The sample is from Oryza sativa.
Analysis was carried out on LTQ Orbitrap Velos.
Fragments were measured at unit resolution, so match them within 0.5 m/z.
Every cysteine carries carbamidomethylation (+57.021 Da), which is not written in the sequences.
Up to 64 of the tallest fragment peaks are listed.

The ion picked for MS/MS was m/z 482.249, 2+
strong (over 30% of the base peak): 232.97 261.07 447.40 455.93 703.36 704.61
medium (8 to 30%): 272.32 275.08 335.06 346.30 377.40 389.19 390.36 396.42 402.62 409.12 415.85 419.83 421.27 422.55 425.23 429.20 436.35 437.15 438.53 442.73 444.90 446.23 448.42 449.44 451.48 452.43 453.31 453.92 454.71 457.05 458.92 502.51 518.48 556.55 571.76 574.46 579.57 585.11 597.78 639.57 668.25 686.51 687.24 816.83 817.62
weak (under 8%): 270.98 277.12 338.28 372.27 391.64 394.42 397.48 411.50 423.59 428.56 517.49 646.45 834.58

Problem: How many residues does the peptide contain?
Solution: The peptide is 8 residues long.

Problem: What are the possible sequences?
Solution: M[+15.9949]LKGQNEK, probability 0.98

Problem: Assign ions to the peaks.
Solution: a2+ (232.97), b2+ (261.07), b3+ (389.19), y3+ (390.36), b4-NH3+ (429.20), b4+ (446.23), b5+ (574.46), y6+ (703.36)

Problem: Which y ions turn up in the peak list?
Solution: y3 and y6.